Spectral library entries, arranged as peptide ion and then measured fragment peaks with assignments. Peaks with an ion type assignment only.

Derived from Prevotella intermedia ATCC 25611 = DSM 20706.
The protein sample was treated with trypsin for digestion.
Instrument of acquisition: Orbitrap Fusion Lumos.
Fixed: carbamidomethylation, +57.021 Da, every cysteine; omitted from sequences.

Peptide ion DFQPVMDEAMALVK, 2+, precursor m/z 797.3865
101.071 31 immonium Q
120.081 12 immonium F
129.102 8 y(1)-18
147.113 8 y(1)
169.133 14 internal-PV-28
197.129 10 internal-PV
235.108 100 a(2)
263.103 38 b(2)
391.164 14 b(3)
430.306 11 y(4)
443.197 7 internal-PVMD
602.308 12 y(11)(2+)
643.278 17 internal-PVMDEA
657.336 8 y(12)-18(2+)
761.423 12 y(7)
876.450 15 y(8)
1007.492 25 y(9)
1106.563 11 y(10)
1203.611 97 y(11)
ID confidence: confident, 99%

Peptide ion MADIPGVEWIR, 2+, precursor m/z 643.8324
104.053 9 immonium M
175.090 7 a(2)
175.119 6 y(1)
203.085 10 b(2)
318.112 58 b(3)
428.738 10 y(7)(2+)
474.282 3 y(3)
569.272 2 internal-PGVEW
603.327 3 y(4)
759.416 7 y(6)
839.443 2 y(7)-17
856.468 100 y(7)
969.554 5 y(8)
1084.579 8 y(9)
1155.615 3 y(10)
ID confidence: confident, 99%

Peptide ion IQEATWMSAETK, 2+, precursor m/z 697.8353
129.102 38 y(1)-18
130.086 6 y(1)-17
147.113 15 y(1)
159.092 55 immonium W
214.155 6 a(2)
225.123 29 b(2)-17
242.150 72 b(2)
248.161 21 y(2)
258.109 12 internal-QE
288.135 6 internal-TW
329.146 9 internal-QEA
359.193 7 y(3)-18
371.193 20 b(3)
377.203 8 y(3)
448.240 13 y(4)
535.273 45 y(5)
632.287 32 y(11)-18(2+)
666.312 42 y(6)
688.835 9 parent-18(2+)
852.391 39 y(7)
953.437 35 y(8)
1024.475 40 y(9)
1135.507 19 y(10)-18
1153.517 100 y(10)
1264.550 15 y(11)-17
1281.578 7 y(11)
ID confidence: confident, 99%